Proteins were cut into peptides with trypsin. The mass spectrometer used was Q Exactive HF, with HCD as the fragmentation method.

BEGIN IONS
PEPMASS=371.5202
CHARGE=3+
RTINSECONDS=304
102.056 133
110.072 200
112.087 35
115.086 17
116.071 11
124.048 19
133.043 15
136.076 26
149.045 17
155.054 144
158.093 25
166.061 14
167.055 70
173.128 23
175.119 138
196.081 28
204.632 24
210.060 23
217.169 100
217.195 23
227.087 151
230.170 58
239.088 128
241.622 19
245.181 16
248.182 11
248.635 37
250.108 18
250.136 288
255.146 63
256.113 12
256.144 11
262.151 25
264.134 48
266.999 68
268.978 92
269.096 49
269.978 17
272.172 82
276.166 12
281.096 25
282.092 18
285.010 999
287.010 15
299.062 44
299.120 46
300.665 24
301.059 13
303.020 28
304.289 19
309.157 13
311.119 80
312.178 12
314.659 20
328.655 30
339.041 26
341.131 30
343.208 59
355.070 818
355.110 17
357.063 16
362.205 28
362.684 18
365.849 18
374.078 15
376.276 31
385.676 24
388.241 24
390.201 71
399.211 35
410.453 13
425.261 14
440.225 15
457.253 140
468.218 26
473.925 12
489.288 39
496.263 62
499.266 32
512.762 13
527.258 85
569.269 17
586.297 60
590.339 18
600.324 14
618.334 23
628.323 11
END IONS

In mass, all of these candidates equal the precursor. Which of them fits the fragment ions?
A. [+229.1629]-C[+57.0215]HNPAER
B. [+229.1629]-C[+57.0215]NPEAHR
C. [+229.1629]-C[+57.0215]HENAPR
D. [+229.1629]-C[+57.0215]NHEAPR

Option C: [+229.1629]-C[+57.0215]HENAPR.

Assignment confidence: 99%
Fragment assignments: {"imm E": 102.056, "imm H": 110.072, "imm R-17": 112.087, "imm C(cam)": 133.043, "y1-17": 158.093, "y1": 175.119, "tag ion": 230.170, "y2-17": 255.146, "b2^2+": 264.134, "y2": 272.172, "b3^2+": 328.655, "y3": 343.208, "a1": 362.205, "precursor-17^3+": 365.849, "b4^2+": 385.676, "b1": 390.201, "y4-17": 440.225, "y4": 457.253, "a2": 499.266, "b2": 527.258, "y5-17": 569.269, "y5": 586.297}